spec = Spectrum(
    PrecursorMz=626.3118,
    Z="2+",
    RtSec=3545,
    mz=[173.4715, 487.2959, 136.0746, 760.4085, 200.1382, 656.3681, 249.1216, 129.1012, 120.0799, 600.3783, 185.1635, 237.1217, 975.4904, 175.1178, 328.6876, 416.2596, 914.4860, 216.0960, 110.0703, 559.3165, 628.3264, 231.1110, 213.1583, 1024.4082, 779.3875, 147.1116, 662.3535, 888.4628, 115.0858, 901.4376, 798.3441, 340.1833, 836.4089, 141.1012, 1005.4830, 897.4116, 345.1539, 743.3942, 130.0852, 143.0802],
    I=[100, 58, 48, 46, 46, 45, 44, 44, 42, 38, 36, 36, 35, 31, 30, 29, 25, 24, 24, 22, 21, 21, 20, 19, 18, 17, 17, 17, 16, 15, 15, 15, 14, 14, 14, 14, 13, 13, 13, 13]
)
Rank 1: EFSQC(cam)IAGLAR
How sure: 99%
Alternatives: n/a
PTMs: carbamidomethylation on C5; Mass error: +1.0 ppm; Intensity explained: 32%; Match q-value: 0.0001; Source protein: Protein S100-A5 (H4Q32_017650, A0ABQ8LXB2); Position in protein: 74-84; Species: Labeo rohita; Neutral mass: 1250.609 Da; Residues whose order the peaks leave open: E1-F2, G8-A10
Ions assigned:
120.0799  immonium F
175.1178  y1
249.1216  a2
345.1539  int C(cam)IA
416.2596  y4
487.2959  y5
600.3783  y6
760.4085  y7
888.4628  y8
975.4904  y9

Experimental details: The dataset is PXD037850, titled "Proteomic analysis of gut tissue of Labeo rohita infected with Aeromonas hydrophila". The biological source of the sample is Labeo rohita. enzyme=trypsin. Instrument: Orbitrap Fusion, HCD.